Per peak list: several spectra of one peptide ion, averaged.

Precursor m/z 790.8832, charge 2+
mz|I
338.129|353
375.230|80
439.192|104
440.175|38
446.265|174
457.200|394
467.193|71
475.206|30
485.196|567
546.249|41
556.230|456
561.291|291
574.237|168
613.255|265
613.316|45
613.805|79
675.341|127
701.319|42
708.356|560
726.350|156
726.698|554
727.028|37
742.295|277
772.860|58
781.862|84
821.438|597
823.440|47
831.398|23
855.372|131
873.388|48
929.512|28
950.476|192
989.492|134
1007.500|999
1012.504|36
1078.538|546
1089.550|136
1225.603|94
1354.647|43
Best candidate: EPEFAGELFDALSR (confident)
Chemical formula: C71H105N17O24
Calculated mass: 1579.7518 Da
Order not shown by the fragments: L12-R14
Peak assignments: 338.129 is b3-H2O | 375.230 is y3 | 446.265 is y4 | 485.196 is b4-H2O | 546.249 is a5 | 556.230 is b5-H2O | 561.291 is y5 | 574.237 is b5 | 613.255 is b6-H2O | 708.356 is y6 | 726.350 is y13++ | 742.295 is b7-H2O | 781.862 is parent-H2O++ | 821.438 is y7 | 855.372 is b8-H2O | 873.388 is b8 | 950.476 is y8 | 989.492 is y9-H2O | 1007.500 is y9 | 1078.538 is y10 | 1225.603 is y11 | 1354.647 is y12

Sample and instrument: The origin of the sample is Zea mays. For these spectra the fragmentation method was CID.